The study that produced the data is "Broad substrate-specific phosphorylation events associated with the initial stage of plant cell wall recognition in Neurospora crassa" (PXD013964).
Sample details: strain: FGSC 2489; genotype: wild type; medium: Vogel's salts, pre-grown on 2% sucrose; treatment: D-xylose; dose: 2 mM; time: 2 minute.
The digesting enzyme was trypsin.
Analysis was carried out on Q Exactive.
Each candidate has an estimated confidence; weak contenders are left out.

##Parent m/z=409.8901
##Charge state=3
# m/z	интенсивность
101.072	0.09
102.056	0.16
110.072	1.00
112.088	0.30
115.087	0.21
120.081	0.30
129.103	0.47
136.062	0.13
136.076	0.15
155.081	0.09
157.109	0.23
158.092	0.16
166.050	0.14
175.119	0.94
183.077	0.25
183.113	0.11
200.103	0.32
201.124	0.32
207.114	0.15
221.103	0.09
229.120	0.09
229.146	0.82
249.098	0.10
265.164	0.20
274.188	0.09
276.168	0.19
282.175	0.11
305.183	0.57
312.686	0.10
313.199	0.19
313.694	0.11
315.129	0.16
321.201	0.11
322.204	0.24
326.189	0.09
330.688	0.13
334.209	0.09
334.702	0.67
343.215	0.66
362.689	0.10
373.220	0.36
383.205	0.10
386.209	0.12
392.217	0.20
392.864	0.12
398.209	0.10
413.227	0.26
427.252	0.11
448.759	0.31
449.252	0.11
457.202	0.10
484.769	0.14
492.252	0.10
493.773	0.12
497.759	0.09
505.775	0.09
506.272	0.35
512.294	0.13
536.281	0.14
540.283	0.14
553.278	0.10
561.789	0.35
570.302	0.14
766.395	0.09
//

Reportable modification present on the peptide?
No reportable modification.

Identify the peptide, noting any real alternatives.
1. AQDLDRRPTR (almost certain)

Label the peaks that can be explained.
175.119 -> y1, 276.168 -> y2, 373.220 -> y3, 265.164 -> y4++, 343.215 -> y5++, 305.183 -> y7+++, 386.209 -> y9+++, 200.103 -> b2, 315.129 -> b3, 157.109 -> y1-H2O, 158.092 -> y1-NH3, 512.294 -> y4-NH3, 334.209 -> y5-H2O++, 334.702 -> y5-NH3++, 392.217 -> y6-NH3++, 448.759 -> y7-NH3++, 505.775 -> y8-H2O++, 506.272 -> y8-NH3++, 570.302 -> y9-NH3++, 183.077 -> b2-NH3, 101.072 -> imm. Q, 112.088 -> imm. R-NH3